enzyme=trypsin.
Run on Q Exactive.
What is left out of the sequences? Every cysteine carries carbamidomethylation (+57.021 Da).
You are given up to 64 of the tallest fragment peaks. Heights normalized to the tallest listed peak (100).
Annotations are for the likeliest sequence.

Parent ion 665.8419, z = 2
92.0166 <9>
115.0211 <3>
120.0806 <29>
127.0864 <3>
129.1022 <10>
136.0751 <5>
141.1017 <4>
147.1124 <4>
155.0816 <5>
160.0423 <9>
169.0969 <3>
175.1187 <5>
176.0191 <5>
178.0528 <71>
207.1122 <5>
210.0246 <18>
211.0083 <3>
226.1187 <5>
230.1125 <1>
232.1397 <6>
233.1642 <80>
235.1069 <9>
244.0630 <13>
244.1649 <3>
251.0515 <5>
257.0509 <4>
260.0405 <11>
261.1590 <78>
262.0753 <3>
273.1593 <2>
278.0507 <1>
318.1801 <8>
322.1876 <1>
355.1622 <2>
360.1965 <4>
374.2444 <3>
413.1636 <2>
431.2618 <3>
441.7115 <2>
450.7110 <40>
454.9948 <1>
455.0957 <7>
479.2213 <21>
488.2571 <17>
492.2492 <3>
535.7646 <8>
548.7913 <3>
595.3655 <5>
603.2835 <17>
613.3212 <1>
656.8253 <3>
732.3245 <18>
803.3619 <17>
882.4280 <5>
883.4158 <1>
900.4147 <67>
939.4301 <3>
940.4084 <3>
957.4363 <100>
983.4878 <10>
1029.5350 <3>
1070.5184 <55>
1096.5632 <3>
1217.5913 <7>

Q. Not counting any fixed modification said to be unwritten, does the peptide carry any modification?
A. None to report.

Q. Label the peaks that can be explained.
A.
175.12	y1
232.14	y2
360.20	y3
488.26	y4
603.28	y5
732.32	y6
803.36	y7
900.41	y8
450.71	y8++
957.44	y9
479.22	y9++
1070.52	y10
535.76	y10++
1217.59	y11
261.16	b2
374.24	b3
431.26	b4
939.43	y9-H2O
940.41	y9-NH3
233.16	a2
127.09	GP-CO internal
141.10	PA-CO internal
155.08	GP internal
169.10	PA internal
226.12	GPA internal
318.18	FLG internal
355.16	GPAE internal
413.16	PAED internal
120.08	Imm-F

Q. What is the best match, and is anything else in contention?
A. IFLGPAEDQQGR 0.99